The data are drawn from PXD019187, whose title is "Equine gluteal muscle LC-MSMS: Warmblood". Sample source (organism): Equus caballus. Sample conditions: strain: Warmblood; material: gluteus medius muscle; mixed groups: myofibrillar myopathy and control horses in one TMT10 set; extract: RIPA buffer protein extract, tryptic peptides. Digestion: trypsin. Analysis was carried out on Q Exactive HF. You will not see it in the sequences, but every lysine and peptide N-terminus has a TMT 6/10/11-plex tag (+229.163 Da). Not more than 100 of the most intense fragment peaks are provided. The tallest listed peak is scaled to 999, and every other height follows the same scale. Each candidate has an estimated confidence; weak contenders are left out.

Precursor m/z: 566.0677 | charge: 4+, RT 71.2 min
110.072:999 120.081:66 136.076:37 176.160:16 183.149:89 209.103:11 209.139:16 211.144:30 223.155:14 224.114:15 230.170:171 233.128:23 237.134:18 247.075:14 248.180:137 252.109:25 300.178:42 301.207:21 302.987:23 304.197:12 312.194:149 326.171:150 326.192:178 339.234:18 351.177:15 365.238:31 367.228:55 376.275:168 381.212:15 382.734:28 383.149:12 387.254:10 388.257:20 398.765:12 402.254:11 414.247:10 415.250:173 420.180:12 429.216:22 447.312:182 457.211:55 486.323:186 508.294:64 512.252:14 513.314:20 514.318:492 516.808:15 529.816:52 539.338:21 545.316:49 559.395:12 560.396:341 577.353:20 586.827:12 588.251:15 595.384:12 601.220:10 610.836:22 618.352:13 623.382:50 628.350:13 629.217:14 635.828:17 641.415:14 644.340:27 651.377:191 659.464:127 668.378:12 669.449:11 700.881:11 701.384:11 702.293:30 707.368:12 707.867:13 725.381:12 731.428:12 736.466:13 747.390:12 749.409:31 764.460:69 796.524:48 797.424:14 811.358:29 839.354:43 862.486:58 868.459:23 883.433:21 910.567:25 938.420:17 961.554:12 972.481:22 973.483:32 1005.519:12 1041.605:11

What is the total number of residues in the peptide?
16 residues.

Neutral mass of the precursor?
2260.242 Da, the result of (m/z minus 1.00728) times 4.

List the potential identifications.
ANVHIPIDMMNHVLAK (almost certain, 99%)

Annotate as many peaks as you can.
  110.072 imm H
  183.149 internal IP-CO
  209.139 internal VH-CO
  211.144 internal IP
  224.114 internal NH-CO
  230.170 intact tag
  237.134 internal VH
  247.075 internal DM
  252.109 internal NH
  301.207 b1
  304.197 y6^3+
  326.171 internal PID
  326.192 b4^2+
  351.177 internal NVH
  376.275 y1
  382.734 b5^2+
  383.149 internal MNH
  387.254 a2
  398.765 y5^2+
  415.250 b2
  447.312 y2
  457.211 internal PIDM
  486.323 a3
  514.318 b3
  545.316 b8^2+
  560.396 y3
  586.827 y8^2+
  588.251 internal PIDMM
  610.836 b9^2+
  623.382 a4
  635.828 y9-NH3^2+
  644.340 y9^2+
  651.377 b4
  659.464 y4
  700.881 y10^2+
  701.384 y10^2+ isotope
  702.293 internal PIDMMN
  736.466 a5
  749.409 y11^2+
  764.460 b5
  796.524 y5
  910.567 y6
  1041.605 y7

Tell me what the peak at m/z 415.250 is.
Peak m/z 415.250 -> b2: the first 2 residues (AN), charge 1+.

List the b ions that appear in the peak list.
b1, b2, b3, b4, b5, b8 and b9.